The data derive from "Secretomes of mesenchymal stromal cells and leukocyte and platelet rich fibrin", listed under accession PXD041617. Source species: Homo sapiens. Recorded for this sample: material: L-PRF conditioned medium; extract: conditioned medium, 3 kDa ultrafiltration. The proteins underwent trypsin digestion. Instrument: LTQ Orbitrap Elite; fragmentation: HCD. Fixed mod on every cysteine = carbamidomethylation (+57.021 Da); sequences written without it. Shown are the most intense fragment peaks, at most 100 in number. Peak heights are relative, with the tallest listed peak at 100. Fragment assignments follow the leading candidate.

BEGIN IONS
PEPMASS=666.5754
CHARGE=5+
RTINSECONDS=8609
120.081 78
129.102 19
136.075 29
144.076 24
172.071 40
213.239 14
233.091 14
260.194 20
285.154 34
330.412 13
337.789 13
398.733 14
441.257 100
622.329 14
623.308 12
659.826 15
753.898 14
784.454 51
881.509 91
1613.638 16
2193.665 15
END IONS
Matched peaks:
* 260.194 = y2+ +LK
* 784.454 = y7+
* 881.509 = y8+ +P
* 441.257 = y8++
* 172.071 = b2+ +NG
* 285.154 = b3+ +L
* 129.102 = y1-H2O+
* 144.076 = a2+
* 120.081 = F immonium
Proposed sequence: NGLFTLSHITQLVLSHNKLTMVPPNIAELK
How sure: 60%